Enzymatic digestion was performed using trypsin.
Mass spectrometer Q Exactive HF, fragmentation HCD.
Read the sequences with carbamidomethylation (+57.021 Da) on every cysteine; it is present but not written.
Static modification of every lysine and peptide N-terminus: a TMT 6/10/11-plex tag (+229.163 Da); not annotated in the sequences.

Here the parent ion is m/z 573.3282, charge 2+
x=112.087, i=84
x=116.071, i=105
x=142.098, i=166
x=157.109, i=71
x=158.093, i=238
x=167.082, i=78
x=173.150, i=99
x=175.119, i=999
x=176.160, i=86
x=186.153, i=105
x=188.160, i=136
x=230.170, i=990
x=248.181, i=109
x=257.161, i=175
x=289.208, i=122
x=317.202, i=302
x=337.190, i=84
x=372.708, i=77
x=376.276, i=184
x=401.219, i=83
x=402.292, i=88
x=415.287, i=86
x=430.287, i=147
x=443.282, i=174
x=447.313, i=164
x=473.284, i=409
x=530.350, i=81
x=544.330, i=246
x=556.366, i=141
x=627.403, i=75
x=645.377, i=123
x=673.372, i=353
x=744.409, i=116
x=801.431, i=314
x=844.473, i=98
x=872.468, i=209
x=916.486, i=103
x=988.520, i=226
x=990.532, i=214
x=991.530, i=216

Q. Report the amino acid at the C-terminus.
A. Arginine, written R.

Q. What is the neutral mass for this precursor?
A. 1144.642 Da, where the mass equals 2 times (m/z − 1.00728).

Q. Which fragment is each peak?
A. 175.12 = y(1) +R; 473.28 = y(5); 317.20 = b(1) +S; 430.29 = b(2) +L; 544.33 = b(3) +N; 673.37 = b(4) +E; 744.41 = b(5) +A; 801.43 = b(6) +G; 872.47 = b(7) +A; 157.11 = y(1)-H2O; 158.09 = y(1)-NH3; 257.16 = y(2)-NH3; 289.21 = a(1); 402.29 = a(2); 645.38 = a(4); 844.47 = a(7); 112.09 = Imm-R-NH3; 230.17 = cleaved tag

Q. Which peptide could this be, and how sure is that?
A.
1. SLNEAGAVR | 0.99

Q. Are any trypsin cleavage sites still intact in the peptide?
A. The peptide contains none.

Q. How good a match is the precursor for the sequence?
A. From the calculated m/z, 573.3274, an error of +1.3 ppm follows.

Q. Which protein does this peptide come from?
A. 50S ribosomal protein L10 (EMIHUDRAFT_443529, R1EH59), residues 202 to 210.